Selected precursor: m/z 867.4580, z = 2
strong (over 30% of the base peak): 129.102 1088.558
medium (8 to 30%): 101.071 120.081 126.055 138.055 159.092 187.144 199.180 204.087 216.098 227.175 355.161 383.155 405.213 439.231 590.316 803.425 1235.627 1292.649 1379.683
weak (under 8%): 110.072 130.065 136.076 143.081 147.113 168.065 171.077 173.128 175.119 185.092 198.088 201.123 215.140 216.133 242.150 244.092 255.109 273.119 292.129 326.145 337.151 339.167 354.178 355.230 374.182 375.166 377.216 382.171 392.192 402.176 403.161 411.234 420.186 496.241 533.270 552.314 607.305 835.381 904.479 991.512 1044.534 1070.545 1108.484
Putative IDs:
  LIQSGFPSTPVTETTR 0.99
Chemical formula: C76H124N20O26 | Precursor mass error: +1.1 ppm | Bond coverage: 11 of 15 | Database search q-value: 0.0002 | Species: Drosophila melanogaster | Observed mass: 1732.901 Da | Residues the ladder does not order: P10-V11, T12-E13
Annotated peaks:
101.071  Q immonium
120.081  F immonium
175.119  y1
199.180  a2
227.175  b2
255.109  int QSG-H2O
273.119  int QSG
292.129  int SGF
355.230  b3
377.216  y3
420.186  int QSGF
607.305  y5
803.425  y7
904.479  y8
991.512  y9
1070.545  y10-H2O
1088.558  y10
1235.627  y11
1292.649  y12
1379.683  y13

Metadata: Material from Drosophila melanogaster was analysed. Proteolysis was carried out with trypsin. Acquisition details: instrument Q Exactive, fragmentation HCD.